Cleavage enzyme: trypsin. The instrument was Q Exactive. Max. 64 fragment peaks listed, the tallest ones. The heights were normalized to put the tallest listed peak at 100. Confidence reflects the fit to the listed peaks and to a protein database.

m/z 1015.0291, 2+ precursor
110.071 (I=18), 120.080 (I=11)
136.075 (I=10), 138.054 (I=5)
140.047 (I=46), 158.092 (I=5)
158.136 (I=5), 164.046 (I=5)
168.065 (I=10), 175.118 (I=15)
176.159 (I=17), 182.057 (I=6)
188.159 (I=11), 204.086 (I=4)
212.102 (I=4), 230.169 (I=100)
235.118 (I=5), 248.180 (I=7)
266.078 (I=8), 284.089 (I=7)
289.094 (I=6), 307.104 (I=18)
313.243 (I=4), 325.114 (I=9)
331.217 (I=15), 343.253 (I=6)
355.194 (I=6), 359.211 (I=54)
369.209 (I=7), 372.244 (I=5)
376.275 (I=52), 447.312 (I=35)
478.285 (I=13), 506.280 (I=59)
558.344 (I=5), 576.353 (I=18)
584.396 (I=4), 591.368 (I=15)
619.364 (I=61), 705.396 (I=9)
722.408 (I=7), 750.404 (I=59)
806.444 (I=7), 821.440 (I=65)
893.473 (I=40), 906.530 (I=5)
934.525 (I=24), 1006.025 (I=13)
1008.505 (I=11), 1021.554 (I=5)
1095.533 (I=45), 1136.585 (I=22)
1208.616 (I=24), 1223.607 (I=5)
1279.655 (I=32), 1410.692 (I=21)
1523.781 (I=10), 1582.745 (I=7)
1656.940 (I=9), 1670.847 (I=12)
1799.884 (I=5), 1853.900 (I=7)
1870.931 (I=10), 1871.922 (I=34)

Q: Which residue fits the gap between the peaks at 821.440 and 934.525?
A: It works out to 113.085, which fits leucine or isoleucine (L/I) (residue mass 113.084).

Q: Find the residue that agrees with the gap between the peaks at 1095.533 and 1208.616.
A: The gap equals 113.083 and corresponds to leucine or isoleucine (L/I), which has a residue mass of 113.084.

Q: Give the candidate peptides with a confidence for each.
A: [TMT6plex]-EFLMAISDSTEEAK[TMT6plex] (0.99)

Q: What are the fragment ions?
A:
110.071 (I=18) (?), 120.080 (I=11) (immonium F)
136.075 (I=10) (?), 138.054 (I=5) (?)
140.047 (I=46) (?), 158.092 (I=5) (?)
158.136 (I=5) (?), 164.046 (I=5) (?)
168.065 (I=10) (?), 175.118 (I=15) (?)
176.159 (I=17) (?), 182.057 (I=6) (?)
188.159 (I=11) (?), 204.086 (I=4) (?)
212.102 (I=4) (?), 230.169 (I=100) (cleaved tag)
235.118 (I=5) (?), 248.180 (I=7) (?)
266.078 (I=8) (?), 284.089 (I=7) (?)
289.094 (I=6) (?), 307.104 (I=18) (?)
313.243 (I=4) (?), 325.114 (I=9) (?)
331.217 (I=15) (a1), 343.253 (I=6) (?)
355.194 (I=6) (?), 359.211 (I=54) (b1)
369.209 (I=7) (?), 372.244 (I=5) (?)
376.275 (I=52) (y1), 447.312 (I=35) (y2)
478.285 (I=13) (a2), 506.280 (I=59) (b2)
558.344 (I=5) (y3-H2O), 576.353 (I=18) (y3)
584.396 (I=4) (?), 591.368 (I=15) (a3)
619.364 (I=61) (b3), 705.396 (I=9) (y4)
722.408 (I=7) (a4), 750.404 (I=59) (b4)
806.444 (I=7) (y5), 821.440 (I=65) (b5)
893.473 (I=40) (y6), 906.530 (I=5) (a6)
934.525 (I=24) (b6), 1006.025 (I=13) (precursor-H2O++)
1008.505 (I=11) (y7), 1021.554 (I=5) (b7)
1095.533 (I=45) (y8), 1136.585 (I=22) (b8)
1208.616 (I=24) (y9), 1223.607 (I=5) (b9)
1279.655 (I=32) (y10), 1410.692 (I=21) (y11)
1523.781 (I=10) (y12), 1582.745 (I=7) (b12)
1656.940 (I=9) (?), 1670.847 (I=12) (y13)
1799.884 (I=5) (?), 1853.900 (I=7) (?)
1870.931 (I=10) (?), 1871.922 (I=34) (?)

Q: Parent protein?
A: NADPH--cytochrome P450 reductase (NEMVEDRAFT_v1g187451, A7SA55), residues 397 to 410 (shared; other genes: 1).

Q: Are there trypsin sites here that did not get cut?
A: Count: 0.

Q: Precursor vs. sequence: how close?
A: The deviation from the calculated m/z of 1015.0318 is -2.7 ppm.

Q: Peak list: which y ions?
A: y1, y2, y3, y4, y5, y6, y7, y8, y9, y10, y11, y12 and y13.